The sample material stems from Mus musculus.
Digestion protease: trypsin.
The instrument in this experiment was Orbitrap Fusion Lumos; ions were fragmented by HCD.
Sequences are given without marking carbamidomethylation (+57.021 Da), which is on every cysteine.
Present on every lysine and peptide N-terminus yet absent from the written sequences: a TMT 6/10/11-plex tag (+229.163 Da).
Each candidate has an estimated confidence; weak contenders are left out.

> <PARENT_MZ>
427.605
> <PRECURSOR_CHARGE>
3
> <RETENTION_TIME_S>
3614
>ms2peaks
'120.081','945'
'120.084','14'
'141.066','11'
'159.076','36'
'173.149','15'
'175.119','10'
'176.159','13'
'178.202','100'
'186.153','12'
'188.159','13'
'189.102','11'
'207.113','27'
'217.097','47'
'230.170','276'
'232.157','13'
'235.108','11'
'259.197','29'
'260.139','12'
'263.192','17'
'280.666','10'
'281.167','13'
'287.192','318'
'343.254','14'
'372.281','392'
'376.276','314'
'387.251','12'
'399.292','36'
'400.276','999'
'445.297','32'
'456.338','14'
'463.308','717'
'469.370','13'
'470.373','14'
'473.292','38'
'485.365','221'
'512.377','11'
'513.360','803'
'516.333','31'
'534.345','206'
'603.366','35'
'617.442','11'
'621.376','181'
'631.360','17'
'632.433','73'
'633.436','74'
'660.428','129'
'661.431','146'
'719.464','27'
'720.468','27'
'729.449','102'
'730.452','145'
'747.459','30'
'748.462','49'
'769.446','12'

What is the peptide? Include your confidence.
{"GLLFSASK": "99%"}

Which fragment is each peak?
120.081 imm. F, 141.066 int. SA-H2O, 159.076 int. SA, 207.113 int. FS-CO, 217.097 int. FS-H2O, 230.170 intact tag, 232.157 y2^2, 235.108 int. FS, 259.197 a1, 287.192 b1, 372.281 a2, 376.276 y1, 400.276 b2, 445.297 y2-H2O, 463.308 y2, 485.365 a3, 513.360 b3, 516.333 y3-H2O, 534.345 y3, 603.366 y4-H2O, 621.376 y4, 632.433 a4, 660.428 b4, 719.464 a5, 729.449 b5-H2O, 747.459 b5